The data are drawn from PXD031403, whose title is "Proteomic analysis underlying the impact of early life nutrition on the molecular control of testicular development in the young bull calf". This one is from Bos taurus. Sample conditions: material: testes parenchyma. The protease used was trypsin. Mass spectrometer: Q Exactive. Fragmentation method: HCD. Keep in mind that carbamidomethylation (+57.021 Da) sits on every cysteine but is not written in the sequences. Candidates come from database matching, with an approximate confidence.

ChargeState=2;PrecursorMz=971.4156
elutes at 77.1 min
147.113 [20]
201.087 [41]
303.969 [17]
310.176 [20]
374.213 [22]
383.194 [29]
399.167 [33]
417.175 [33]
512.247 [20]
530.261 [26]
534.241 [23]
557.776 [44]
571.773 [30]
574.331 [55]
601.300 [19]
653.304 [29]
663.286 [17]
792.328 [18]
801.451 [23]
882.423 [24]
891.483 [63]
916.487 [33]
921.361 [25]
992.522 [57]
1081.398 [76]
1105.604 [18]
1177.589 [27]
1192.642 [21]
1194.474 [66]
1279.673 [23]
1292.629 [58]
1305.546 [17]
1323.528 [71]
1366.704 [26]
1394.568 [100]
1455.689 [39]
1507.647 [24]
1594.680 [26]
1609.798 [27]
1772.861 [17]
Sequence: EAFSLAELCEEEEEEK (almost certain)
Chemical formula: C81H124N18O35S | Theoretical neutral mass: 1940.8197 Da | Mass error: -1.6 ppm | Explained intensity: 43% | Backbone bonds with an ion: 12 of 15 | Neutral mass: 1940.817 Da | Order taken from the database: E1-A2
Assigned peaks:
y1+	147.113
y4+	534.241
y5+	663.286
y6+	792.328
y7+	921.361
y8+	1081.398
y9+	1194.474
y10+	1323.528
y11+	1394.568
y12+	1507.647
y13+	1594.680
b2+	201.087
b4-H2O+	417.175
b5-H2O+	530.261
b6-H2O+	601.300